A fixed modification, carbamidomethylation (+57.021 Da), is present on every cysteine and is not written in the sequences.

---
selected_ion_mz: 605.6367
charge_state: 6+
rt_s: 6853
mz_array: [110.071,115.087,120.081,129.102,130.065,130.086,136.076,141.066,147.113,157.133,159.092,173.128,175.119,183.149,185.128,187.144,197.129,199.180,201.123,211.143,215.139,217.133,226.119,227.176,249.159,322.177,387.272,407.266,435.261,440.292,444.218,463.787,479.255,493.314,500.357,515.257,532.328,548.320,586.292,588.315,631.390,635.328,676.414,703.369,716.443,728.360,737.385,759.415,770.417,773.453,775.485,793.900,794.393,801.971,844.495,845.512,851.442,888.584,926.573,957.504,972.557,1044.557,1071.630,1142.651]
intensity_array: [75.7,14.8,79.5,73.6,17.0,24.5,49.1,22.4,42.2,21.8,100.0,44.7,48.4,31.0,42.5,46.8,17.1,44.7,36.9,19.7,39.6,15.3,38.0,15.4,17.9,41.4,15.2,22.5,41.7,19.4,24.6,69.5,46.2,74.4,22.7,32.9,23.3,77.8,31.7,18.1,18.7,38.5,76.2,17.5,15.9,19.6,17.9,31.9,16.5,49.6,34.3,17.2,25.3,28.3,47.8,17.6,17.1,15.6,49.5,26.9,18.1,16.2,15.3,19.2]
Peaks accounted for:
m/z 110.071: immonium H
m/z 120.081: immonium F
m/z 129.102: y1-H2O+
m/z 130.086: y1-NH3+
m/z 136.076: immonium Y
m/z 147.113: y1+
m/z 159.092: immonium W
m/z 173.128: a2+
m/z 201.123: b2+
m/z 635.328: y11++
m/z 728.360: y12++
m/z 1044.557: y9+
Putative peptide: ISLFLHNSEVYHEPHIADAWPQLQDHFSAVK
P(correct): 0.60
Neutral mass: 3627.777 Da
Probably mixed in: LTPLHLAVQAGSEIIVR/3 at m/z 606.36, with y1+ 175.119, b2+ 215.139, y3+ 387.272, y4+ 500.357, y7+ 773.453, y11+ 1142.651

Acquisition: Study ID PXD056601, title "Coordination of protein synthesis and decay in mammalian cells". Taxonomy: Mus musculus. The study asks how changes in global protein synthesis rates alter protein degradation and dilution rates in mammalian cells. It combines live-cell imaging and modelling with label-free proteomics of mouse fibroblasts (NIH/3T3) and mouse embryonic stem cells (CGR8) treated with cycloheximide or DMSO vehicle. Proteolysis: trypsin. Acquired on Orbitrap Exploris 480 with HCD.